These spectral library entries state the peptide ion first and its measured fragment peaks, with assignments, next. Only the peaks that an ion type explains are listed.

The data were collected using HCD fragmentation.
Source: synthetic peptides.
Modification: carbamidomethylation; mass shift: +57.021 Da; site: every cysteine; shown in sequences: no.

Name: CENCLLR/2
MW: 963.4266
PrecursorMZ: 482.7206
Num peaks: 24
133.043 38 a1+
158.093 3 y1-NH3+
175.119 37 y1+
262.086 43 a2+
271.176 3 y2-NH3+
272.069 4 b2-H2O+
275.081 6 NC internal
288.203 33 y2+
290.080 20 b2+
386.112 4 b3-H2O+
387.098 4 b3-NH3+
388.164 4 NCL internal
401.287 21 y3+
404.123 9 b3+
473.716 15 precursor-H2O++
544.293 3 y4-NH3+
547.130 3 b4-NH3+
561.318 32 y4+
564.155 3 b4+
658.335 13 y5-NH3+
675.361 100 y5+
786.394 11 y6-H2O+
787.383 8 y6-NH3+
804.404 29 y6+
Confidence: very high